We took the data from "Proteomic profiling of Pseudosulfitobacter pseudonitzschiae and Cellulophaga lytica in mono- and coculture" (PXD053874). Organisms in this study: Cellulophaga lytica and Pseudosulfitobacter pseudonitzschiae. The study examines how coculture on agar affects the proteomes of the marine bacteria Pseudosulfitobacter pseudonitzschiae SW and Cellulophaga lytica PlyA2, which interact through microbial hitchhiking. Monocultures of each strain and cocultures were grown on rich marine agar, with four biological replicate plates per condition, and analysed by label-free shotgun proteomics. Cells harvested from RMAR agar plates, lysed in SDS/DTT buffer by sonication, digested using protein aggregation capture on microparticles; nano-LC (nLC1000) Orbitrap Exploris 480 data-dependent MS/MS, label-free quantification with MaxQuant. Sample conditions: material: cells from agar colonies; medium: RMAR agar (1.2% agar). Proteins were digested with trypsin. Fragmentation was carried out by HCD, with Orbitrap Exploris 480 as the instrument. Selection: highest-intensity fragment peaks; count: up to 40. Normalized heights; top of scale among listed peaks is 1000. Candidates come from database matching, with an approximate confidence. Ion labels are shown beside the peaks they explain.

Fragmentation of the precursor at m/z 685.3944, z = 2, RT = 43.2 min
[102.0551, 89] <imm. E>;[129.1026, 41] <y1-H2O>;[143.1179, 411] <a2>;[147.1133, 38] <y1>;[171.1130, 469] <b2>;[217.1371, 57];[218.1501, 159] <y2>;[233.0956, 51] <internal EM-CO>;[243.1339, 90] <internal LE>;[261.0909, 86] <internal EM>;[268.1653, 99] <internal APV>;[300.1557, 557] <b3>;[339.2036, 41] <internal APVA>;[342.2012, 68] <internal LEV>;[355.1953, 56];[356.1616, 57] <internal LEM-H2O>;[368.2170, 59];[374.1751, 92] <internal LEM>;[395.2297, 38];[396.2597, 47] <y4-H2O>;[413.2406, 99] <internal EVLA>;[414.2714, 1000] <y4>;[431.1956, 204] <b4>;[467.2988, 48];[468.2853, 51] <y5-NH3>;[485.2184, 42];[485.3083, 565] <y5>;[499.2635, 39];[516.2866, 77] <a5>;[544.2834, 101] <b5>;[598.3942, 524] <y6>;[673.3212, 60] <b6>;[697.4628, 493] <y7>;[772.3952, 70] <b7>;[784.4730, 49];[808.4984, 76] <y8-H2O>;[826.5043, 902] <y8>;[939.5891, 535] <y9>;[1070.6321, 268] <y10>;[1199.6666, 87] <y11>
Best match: GLEMLEVLAPVAK
Probability: 0.99
Elemental formula: C62H108N14O18S
Backbone bonds with an ion: 10 of 12
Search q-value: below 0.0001
Protein match: Putative outer membrane protein (Celly_1932, F0RD54)
Protein positions: 632-644
Order not fixed by the main ion series: G1-L2, P10-V11